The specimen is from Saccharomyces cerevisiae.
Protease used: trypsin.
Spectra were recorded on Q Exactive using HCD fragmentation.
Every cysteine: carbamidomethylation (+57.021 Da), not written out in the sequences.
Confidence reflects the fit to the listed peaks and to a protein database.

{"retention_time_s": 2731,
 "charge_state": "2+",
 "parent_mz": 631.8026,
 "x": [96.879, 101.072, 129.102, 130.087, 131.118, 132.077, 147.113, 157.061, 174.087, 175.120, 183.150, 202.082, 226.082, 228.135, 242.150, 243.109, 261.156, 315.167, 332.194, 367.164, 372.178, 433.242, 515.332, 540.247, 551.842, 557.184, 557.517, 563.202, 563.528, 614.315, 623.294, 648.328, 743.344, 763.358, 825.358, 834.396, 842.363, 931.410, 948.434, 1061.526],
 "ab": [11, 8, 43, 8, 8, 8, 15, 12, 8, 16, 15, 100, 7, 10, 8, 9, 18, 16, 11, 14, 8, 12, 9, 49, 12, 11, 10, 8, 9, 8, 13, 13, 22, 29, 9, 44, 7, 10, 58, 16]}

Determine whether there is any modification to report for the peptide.
No modifications to list.

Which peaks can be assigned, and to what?
147.113 y1
261.156 y2
332.194 y3
433.242 y4
648.328 y6
763.358 y7
834.396 y8
948.434 y9
1061.526 y10
202.082 b2
315.167 b3
931.410 b9
129.102 y1-H2O
130.087 y1-NH3
174.087 a2
623.294 precursor-NH3^2
228.135 int. NL

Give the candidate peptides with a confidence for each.
1. SNLNADNTTANK [0.99]